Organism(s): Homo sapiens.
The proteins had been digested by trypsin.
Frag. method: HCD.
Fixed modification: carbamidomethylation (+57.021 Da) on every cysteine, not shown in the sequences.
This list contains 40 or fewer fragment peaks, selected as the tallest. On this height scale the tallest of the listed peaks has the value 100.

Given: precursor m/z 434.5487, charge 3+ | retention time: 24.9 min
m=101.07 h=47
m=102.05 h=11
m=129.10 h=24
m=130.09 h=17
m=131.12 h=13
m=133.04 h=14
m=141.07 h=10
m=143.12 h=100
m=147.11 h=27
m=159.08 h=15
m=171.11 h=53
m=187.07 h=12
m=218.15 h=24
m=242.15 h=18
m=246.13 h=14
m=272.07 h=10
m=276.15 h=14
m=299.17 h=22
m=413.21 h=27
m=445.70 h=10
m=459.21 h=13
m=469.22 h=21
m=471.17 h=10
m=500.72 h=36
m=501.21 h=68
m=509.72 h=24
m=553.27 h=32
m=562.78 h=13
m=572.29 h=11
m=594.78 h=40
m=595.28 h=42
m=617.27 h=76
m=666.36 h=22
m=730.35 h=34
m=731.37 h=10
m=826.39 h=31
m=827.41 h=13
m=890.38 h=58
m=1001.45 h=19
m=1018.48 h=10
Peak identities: 147.11 -> y1, 276.15 -> y2, 413.21 -> y3, 617.27 -> y5, 730.35 -> y6, 890.38 -> y7, 445.70 -> y7(2+), 509.72 -> y8(2+), 594.78 -> y10(2+), 171.11 -> b2, 572.29 -> b5, 129.10 -> y1-H2O, 130.09 -> y1-NH3, 553.27 -> y5-CH4SO, 666.36 -> y6-CH4SO, 826.39 -> y7-CH4SO, 500.72 -> y8-H2O(2+), 501.21 -> y8-NH3(2+), 143.12 -> a2, 242.15 -> LQ internal, 299.17 -> GLQ internal, 471.17 -> GM(ox)HE internal, 101.07 -> Q immonium, 102.05 -> E immonium, 133.04 -> C(cam) immonium, 595.28 -> y10(2+) iso1
Match: LGLQCIGM(ox)HEK
Probability correct: 0.99
Other possibilities: none
Mods: oxidation on M8; Precursor mass error: -1.9 ppm; Bonds covered: 9 of 10; Protein: Aromatase (CYP19A1, P11511); Position in protein: 120-130; Order not shown by the fragments: G7-M8